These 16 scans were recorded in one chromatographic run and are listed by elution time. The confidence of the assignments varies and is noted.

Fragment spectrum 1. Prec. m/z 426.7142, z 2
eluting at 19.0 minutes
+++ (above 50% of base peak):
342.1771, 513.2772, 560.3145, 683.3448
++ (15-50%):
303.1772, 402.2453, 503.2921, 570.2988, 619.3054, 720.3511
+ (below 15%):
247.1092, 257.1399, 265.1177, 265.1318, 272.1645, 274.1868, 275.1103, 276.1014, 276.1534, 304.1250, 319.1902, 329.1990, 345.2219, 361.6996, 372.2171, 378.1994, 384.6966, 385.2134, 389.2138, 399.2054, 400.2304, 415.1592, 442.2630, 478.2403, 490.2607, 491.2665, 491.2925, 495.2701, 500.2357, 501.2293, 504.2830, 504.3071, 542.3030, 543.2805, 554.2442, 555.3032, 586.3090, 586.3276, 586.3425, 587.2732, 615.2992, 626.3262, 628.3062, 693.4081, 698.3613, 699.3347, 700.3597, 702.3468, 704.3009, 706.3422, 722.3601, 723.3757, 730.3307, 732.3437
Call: EYGTVQR
ID confidence: 0.99
Modified residues: none | Share of listed intensity explained: 25% | Backbone bonds with an ion: 5 of 6 | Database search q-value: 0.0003
Identified fragments:
a2	265.1177
y2	303.1772
y3	402.2453
y4	503.2921
y5-H2O	542.3030
y5	560.3145
y6	723.3757

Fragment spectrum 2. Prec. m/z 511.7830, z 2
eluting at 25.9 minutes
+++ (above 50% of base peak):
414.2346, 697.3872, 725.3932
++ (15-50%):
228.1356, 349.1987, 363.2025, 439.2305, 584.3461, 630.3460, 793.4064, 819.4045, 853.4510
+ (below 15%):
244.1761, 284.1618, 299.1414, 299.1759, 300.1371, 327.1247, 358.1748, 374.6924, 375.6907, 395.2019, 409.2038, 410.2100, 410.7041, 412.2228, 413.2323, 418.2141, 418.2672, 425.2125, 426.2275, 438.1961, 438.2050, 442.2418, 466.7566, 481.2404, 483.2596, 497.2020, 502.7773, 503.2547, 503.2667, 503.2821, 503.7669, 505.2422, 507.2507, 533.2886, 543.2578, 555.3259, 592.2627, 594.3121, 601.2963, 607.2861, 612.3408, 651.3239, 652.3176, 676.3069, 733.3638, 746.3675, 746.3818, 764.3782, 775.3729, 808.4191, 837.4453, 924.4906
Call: TKYPDLTGK
ID confidence: 0.90
Modified residues: none | Share of listed intensity explained: 16% | Backbone bonds with an ion: 5 of 8 | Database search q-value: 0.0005
Identified fragments:
b7++	410.2100
y4	418.2672
prec-H2O++	502.7773
prec-NH3++	503.2667
prec-H2O++ iso1	503.2821
prec-NH3++ iso1	503.7669
y5	533.2886
y6-H2O	612.3408
y6	630.3460
y7	793.4064

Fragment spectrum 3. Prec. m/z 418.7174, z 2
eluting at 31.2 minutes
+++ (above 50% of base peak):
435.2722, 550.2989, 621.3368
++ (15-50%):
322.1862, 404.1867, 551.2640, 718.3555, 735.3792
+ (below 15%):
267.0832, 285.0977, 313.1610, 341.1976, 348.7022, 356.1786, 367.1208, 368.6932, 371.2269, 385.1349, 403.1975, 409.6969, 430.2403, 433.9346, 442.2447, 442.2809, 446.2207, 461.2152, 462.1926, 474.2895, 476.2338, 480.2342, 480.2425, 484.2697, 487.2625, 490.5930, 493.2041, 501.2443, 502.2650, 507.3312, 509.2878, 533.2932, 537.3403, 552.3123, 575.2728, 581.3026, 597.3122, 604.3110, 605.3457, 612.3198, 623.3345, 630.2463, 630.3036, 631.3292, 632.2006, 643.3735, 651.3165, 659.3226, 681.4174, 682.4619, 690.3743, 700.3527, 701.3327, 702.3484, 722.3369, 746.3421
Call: TNADLFR
ID confidence: 0.99
Modified residues: none | Share of listed intensity explained: 43% | Backbone bonds with an ion: 5 of 6 | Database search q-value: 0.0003
Identified fragments:
y2	322.1862
b4-NH3	385.1349
y3	435.2722
y4	550.2989
y5-NH3	604.3110
y5	621.3368
y6-NH3	718.3555
y6	735.3792

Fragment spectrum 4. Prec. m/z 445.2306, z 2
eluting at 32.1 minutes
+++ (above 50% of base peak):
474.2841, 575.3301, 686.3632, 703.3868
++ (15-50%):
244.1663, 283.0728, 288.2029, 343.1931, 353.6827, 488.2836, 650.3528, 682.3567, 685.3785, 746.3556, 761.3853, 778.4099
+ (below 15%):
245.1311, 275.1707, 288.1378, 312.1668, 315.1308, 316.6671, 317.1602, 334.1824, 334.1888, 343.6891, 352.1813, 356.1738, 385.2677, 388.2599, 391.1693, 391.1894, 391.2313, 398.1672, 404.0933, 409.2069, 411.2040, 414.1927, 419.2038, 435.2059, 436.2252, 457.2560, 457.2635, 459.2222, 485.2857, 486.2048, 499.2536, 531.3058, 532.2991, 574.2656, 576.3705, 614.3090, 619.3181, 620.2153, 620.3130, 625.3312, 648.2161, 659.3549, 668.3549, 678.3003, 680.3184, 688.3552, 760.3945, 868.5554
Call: GEQTWLR
ID confidence: 0.95
Modified residues: none | Share of listed intensity explained: 44% | Backbone bonds with an ion: 4 of 6 | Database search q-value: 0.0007
Identified fragments:
y2	288.2029
b3	315.1308
y5-H2O++	343.1931
y5-NH3++	343.6891
b4-H2O	398.1672
prec-H2O++	436.2252
y3-NH3	457.2560
y3	474.2841
y4	575.3301
y5-H2O	685.3785
y5-NH3	686.3632
y5	703.3868

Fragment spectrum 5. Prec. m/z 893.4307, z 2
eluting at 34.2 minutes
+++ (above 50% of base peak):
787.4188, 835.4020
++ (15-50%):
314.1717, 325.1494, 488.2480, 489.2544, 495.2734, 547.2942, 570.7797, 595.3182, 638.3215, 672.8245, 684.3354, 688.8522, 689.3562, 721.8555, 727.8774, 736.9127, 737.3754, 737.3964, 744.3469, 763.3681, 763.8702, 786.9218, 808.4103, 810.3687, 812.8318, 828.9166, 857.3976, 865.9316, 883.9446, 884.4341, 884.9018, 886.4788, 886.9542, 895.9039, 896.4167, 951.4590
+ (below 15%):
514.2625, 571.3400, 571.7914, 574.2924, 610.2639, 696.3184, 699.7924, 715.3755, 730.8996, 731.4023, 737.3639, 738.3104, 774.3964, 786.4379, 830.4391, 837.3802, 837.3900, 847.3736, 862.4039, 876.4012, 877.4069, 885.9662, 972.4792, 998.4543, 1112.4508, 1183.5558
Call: YPNYNSVIPQDNPHK
ID confidence: 0.60
Identified fragments:
y4	495.2734
y13++	763.3681
y13++ iso1	763.8702
y7	835.4020
prec-H2O++	884.4341
prec-NH3++	884.9018
b8	951.4590

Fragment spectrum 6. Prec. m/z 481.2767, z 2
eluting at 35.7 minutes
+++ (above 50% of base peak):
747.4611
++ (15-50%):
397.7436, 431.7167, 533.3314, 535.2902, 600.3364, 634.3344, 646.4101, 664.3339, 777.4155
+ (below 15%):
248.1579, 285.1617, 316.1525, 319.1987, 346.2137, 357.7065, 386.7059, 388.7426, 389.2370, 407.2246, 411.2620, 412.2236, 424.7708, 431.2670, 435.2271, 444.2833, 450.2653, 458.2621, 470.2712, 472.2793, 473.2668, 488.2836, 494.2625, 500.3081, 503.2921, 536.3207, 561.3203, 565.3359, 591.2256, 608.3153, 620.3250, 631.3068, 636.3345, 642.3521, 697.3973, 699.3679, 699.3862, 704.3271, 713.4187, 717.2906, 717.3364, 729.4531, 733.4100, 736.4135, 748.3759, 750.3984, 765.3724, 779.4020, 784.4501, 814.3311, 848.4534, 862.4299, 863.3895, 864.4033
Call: DVTLTIATK
ID confidence: 0.90
Modified residues: none | Share of listed intensity explained: 31% | Backbone bonds with an ion: 5 of 8 | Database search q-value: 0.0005
Identified fragments:
y2	248.1579
b3	316.1525
y3	319.1987
prec-H2O++	472.2793
y5	533.3314
y6	646.4101
y7-H2O	729.4531
y7	747.4611
Probable second peptide in the scan: LALEGAM[+15.9949]IK (2+, m/z 481.27): y5 535.2902, y6 664.3339, y7 777.4155, y8 848.4534

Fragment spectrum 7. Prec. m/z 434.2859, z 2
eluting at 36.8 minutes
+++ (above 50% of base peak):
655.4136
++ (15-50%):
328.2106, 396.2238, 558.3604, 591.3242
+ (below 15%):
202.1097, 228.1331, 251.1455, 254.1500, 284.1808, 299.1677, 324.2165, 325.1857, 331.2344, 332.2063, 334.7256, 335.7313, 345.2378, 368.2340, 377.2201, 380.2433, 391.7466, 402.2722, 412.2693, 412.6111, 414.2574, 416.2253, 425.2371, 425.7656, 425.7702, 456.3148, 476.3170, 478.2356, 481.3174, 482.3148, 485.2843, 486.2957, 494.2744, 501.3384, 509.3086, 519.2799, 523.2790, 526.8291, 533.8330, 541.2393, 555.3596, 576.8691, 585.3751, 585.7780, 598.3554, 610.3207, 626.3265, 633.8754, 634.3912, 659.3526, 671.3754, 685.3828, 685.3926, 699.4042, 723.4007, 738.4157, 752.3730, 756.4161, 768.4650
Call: VLPGVAAIK
ID confidence: 0.99
Modified residues: none | Share of listed intensity explained: 52% | Backbone bonds with an ion: 5 of 8 | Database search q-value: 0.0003
Identified fragments:
internal GVA	228.1331
internal PGV	254.1500
internal PGVA	325.1857
y7++	328.2106
y3	331.2344
internal PGVAA	396.2238
y4	402.2722
prec-NH3++	425.7702
y5	501.3384
internal PGVAAI	509.3086
y6	558.3604
y7	655.4136

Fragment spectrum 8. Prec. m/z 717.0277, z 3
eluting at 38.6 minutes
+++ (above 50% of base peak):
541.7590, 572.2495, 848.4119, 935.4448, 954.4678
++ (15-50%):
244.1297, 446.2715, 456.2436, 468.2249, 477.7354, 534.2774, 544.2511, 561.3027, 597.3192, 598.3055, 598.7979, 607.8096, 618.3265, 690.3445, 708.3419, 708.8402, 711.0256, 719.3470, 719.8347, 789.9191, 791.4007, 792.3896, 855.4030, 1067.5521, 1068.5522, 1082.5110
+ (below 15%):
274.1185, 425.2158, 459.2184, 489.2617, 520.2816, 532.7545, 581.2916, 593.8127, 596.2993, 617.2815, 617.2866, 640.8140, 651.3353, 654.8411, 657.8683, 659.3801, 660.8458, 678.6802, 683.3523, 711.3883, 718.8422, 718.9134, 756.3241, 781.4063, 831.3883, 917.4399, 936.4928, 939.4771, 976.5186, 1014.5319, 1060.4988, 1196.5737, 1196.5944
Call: DGVYHPSVVIFSGTEDNGKK
ID confidence: 0.99
Modified residues: none | Share of listed intensity explained: 69% | Backbone bonds with an ion: 13 of 19 | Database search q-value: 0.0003
Identified fragments:
a3	244.1297
y4	446.2715
y9-H2O++	459.2184
y9++	468.2249
b9++	477.7354
y10-H2O++	532.7545
b10++	534.2774
y10++	541.7590
a5	544.2511
y5	561.3027
b5	572.2495
y11++	598.3055
b11-H2O++	598.7979
b11++	607.8096
b12++	651.3353
y19+++	678.6802
y6	690.3445
prec-H2O+++	711.0256
b7	756.3241
y7	791.4007
y8-NH3	831.3883
y8	848.4119
b8	855.4030
y9-H2O	917.4399
y9	935.4448
y17++	939.4771
b9	954.4678
b10	1067.5521
b10 iso1	1068.5522
y10	1082.5110
b11-H2O	1196.5944

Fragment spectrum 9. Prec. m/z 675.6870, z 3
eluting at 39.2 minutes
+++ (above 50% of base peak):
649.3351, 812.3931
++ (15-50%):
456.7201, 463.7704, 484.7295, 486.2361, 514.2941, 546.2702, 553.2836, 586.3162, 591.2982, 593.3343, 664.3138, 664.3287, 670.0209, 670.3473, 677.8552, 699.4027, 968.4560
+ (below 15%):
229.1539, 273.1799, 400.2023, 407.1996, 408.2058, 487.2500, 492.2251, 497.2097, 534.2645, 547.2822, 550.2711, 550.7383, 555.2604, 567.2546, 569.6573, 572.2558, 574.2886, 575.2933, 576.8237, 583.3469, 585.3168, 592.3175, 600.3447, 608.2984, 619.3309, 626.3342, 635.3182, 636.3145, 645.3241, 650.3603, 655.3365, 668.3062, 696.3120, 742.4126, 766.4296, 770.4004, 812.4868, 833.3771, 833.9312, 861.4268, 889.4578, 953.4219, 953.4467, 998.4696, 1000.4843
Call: TKEQVILNTWYGGEMKK
ID confidence: 0.99
Modified residues: none | Share of listed intensity explained: 39% | Backbone bonds with an ion: 10 of 16 | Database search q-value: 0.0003
Identified fragments:
b8++	463.7704
b4	487.2500
b9++	514.2941
y9++	550.2711
y5-NH3	575.2933
b5	586.3162
y5	592.3175
y6	649.3351
prec-NH3+++	670.0209
b6	699.4027
y7	812.3931
b7	812.4868
y14++	833.9312
y15-H2O++	889.4578
y8	998.4696

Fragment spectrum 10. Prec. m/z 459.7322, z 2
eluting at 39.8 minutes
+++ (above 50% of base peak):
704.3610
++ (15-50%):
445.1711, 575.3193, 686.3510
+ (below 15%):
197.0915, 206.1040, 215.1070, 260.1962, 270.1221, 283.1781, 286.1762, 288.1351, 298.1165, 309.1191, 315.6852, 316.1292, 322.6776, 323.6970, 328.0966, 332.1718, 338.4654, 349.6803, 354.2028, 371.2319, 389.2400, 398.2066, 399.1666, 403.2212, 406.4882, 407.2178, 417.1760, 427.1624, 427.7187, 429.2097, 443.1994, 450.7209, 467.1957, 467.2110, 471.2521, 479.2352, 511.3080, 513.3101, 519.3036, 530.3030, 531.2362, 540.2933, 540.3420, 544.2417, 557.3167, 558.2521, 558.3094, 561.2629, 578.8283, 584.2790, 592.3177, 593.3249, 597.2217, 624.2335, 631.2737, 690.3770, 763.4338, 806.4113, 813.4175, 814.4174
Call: DVEWELK
ID confidence: 0.99
Modified residues: none | Share of listed intensity explained: 74% | Backbone bonds with an ion: 4 of 6 | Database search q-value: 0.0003
Identified fragments:
b2-H2O	197.0915
y2	260.1962
internal EW-CO	288.1351
internal EW-H2O	298.1165
internal EW	316.1292
y3-H2O	371.2319
y3	389.2400
internal EWE-H2O	427.1624
internal WEL	429.2097
internal EWE	445.1711
prec-H2O++	450.7209
internal VEWE	544.2417
y4-H2O	557.3167
internal EWEL	558.2521
y4	575.3193
y5-H2O	686.3510
y5	704.3610

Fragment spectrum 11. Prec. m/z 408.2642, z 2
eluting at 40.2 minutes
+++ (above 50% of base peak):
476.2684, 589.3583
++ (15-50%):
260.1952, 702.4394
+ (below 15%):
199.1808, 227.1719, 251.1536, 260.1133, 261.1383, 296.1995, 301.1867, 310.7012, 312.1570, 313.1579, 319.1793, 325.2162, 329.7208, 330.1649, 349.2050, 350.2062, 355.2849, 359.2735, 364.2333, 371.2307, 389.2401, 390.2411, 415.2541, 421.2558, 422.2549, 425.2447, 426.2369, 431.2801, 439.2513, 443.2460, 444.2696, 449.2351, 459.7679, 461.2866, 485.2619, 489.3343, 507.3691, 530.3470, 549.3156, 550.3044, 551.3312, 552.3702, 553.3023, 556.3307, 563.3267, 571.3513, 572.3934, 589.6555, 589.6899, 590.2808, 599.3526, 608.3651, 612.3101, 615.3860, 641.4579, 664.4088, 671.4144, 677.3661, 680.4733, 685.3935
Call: LLISELK
ID confidence: 0.99
Modified residues: none | Share of listed intensity explained: 51% | Backbone bonds with an ion: 5 of 6 | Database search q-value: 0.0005
Identified fragments:
a2	199.1808
b2	227.1719
y2	260.1952
internal ISE	330.1649
y3-H2O	371.2307
y3	389.2401
internal LISE	443.2460
y4	476.2684
b5	556.3307
y5-H2O	571.3513
y5	589.3583
y6	702.4394

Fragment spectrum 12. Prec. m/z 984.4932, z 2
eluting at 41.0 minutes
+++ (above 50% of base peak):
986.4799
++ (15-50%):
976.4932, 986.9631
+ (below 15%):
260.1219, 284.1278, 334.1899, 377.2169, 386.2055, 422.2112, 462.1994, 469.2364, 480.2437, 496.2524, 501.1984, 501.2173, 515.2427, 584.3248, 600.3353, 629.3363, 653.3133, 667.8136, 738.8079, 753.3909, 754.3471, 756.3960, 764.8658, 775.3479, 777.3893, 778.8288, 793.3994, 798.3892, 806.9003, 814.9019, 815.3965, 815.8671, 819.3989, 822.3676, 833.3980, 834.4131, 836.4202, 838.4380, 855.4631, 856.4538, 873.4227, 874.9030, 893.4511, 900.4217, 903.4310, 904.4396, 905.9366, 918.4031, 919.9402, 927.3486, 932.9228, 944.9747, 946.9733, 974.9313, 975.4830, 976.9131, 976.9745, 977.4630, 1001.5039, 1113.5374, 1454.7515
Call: GQVTELGAVNVM[+15.9949]TGVYTGR
ID confidence: 0.90
Modified residues: oxidation on M12 | Share of listed intensity explained: 15% | Backbone bonds with an ion: 7 of 18 | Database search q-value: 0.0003
Identified fragments:
b4	386.2055
y4	496.2524
b5	515.2427
y7	753.3909
b8	756.3960
b9-NH3	838.4380
b9	855.4631
y8	900.4217
y18-H2O++	946.9733
prec-H2O++	975.4830
y10	1113.5374
b15-H2O	1454.7515

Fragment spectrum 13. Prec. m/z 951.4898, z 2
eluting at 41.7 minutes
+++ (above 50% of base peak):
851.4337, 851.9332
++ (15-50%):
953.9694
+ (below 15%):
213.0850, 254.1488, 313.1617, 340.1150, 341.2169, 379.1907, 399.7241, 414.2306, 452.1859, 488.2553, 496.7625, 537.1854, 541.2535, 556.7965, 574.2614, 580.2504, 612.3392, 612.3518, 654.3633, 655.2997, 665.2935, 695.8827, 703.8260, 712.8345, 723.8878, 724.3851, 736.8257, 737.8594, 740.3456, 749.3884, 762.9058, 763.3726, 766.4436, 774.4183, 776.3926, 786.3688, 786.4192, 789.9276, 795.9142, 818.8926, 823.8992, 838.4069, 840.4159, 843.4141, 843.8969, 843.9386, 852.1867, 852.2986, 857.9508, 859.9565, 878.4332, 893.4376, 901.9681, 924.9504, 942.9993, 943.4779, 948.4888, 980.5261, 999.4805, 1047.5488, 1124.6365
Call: TVPGKEENVVDNFIANR
ID confidence: 0.90
Modified residues: none | Share of listed intensity explained: 41% | Backbone bonds with an ion: 4 of 16 | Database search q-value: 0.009
Identified fragments:
internal VPG	254.1488
b6	612.3392
internal PGKEEN	655.2997
b14-NH3++	763.3726
b8-NH3	838.4069
y15++	851.4337
y15++ iso1	851.9332
y8	948.4888
y9	1047.5488

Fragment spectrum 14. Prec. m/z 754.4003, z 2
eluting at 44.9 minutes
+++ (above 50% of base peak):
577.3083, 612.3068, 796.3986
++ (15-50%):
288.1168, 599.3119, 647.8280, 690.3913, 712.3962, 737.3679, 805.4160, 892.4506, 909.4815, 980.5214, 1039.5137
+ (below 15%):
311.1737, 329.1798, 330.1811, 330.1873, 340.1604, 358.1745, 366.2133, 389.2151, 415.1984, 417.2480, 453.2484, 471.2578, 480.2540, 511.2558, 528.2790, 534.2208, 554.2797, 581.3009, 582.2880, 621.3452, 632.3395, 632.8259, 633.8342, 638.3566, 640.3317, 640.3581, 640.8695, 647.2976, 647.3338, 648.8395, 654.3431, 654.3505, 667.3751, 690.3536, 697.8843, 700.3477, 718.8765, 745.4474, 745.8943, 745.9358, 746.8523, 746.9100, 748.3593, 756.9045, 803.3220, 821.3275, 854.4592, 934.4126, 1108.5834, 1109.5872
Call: AGISAQALPFYAGNK
ID confidence: 0.99
Modified residues: none | Share of listed intensity explained: 37% | Backbone bonds with an ion: 8 of 14 | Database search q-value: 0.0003
Identified fragments:
b4-H2O	311.1737
b4	329.1798
internal SAQA	358.1745
y4	389.2151
b6-NH3	511.2558
b6	528.2790
b7-H2O	581.3009
b7-NH3	582.2880
b7	599.3119
y12++	633.8342
b8	712.3962
y14++	718.8765
prec-NH3++	745.8943
y7	796.3986
y8-NH3	892.4506
y8	909.4815
y9	980.5214
y10	1108.5834
y10 iso1	1109.5872

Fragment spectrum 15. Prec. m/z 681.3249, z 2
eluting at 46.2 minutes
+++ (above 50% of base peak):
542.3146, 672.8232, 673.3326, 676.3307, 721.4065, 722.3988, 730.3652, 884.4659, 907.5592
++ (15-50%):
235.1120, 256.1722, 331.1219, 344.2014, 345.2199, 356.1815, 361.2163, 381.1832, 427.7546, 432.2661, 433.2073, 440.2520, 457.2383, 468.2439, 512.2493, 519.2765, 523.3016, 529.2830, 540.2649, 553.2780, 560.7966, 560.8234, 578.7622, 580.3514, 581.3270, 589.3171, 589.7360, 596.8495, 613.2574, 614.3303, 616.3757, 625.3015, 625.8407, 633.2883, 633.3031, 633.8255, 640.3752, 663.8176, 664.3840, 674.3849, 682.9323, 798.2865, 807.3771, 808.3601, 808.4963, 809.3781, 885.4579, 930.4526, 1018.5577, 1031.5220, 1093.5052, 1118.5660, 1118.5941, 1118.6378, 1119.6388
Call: DQSFYGFGVVSR
ID confidence: 0.99
Modified residues: none | Share of listed intensity explained: 18% | Backbone bonds with an ion: 6 of 11 | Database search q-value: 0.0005
Identified fragments:
b3	331.1219
y3	361.2163
y6	664.3840
prec-NH3++	672.8232
y7	721.4065
y8	884.4659
y9	1031.5220
y10	1118.5660

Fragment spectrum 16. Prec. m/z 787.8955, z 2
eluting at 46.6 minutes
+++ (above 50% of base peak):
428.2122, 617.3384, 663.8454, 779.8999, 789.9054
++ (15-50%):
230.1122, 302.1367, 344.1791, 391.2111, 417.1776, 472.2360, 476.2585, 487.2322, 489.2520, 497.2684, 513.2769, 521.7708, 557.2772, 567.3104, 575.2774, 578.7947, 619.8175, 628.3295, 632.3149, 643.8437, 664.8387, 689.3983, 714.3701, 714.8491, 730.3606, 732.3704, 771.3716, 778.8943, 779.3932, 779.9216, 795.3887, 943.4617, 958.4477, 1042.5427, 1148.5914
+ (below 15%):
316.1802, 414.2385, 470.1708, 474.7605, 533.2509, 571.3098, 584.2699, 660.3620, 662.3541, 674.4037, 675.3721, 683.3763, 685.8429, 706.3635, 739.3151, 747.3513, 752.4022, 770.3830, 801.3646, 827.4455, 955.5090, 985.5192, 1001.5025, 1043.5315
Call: KNFNIYYVVNATE
ID confidence: 0.99
Modified residues: none | Share of listed intensity explained: 38% | Backbone bonds with an ion: 8 of 12 | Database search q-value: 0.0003
Identified fragments:
y3-H2O	302.1367
b7++	472.2360
b4-NH3	487.2322
b8++	521.7708
y5	533.2509
b9++	571.3098
b5	617.3384
b10-NH3++	619.8175
b10++	628.3295
y6	632.3149
b11++	663.8454
b12++	714.3701
prec-H2O++	778.8943
prec-NH3++	779.3932
prec-NH3++ iso1	779.8999
y7	795.3887
b7	943.4617
y8	958.4477
b8	1042.5427

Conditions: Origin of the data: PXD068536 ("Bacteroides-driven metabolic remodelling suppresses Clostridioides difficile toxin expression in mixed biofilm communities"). The sample originates from Phocaeicola dorei CL02T00C15. Conditions of this sample: strain: CL02T00C15; medium: SAB+ broth. The protease here was trypsin. The measurements were made on timsTOF Pro.